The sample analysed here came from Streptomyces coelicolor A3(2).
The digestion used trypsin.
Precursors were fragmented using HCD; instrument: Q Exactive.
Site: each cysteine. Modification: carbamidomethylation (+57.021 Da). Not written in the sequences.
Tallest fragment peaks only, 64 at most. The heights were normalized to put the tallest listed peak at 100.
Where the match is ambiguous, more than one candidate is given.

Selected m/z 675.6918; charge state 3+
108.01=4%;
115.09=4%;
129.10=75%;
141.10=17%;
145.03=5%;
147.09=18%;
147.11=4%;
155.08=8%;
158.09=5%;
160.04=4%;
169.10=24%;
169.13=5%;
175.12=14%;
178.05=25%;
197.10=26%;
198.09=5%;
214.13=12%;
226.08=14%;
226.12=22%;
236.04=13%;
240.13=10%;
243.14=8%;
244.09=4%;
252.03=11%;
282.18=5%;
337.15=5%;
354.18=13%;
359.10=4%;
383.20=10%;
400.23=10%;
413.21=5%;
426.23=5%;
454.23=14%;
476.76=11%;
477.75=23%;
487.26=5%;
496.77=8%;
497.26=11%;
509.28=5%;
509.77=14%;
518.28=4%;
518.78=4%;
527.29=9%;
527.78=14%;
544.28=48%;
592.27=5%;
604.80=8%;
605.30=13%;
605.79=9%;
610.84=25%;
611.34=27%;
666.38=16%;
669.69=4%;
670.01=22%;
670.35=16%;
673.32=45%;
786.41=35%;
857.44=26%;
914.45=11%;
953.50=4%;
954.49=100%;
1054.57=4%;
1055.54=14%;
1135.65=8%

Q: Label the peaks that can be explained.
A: 175.12 is y1, 400.23 is y3, 487.26 is y4, 544.28 is y5, 673.32 is y6, 786.41 is y7, 857.44 is y8, 954.49 is y9, 477.75 is y9(2+), 1055.54 is y10, 244.09 is b2, 158.09 is y1-NH3, 383.20 is y3-NH3, 226.08 is b2-H2O, 354.18 is b3-H2O, 454.23 is b4-NH3, 413.21 is b7-NH3(2+), 953.50 is b8-NH3, 476.76 is b8-H2O(2+), 527.29 is b9-H2O(2+), 527.78 is b9-NH3(2+), 669.69 is p-H2O(3+), 670.01 is p-NH3(3+), 141.10 is internal-PA-CO, 169.10 is internal-PA, 226.12 is internal-PQ, 243.14 is internal-KN, 282.18 is internal-PAL

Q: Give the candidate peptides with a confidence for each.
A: QDKVEKNKTPALEGSPQR
Probability correct: 99%

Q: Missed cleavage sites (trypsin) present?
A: 3 altogether: after K3, K6 and K8.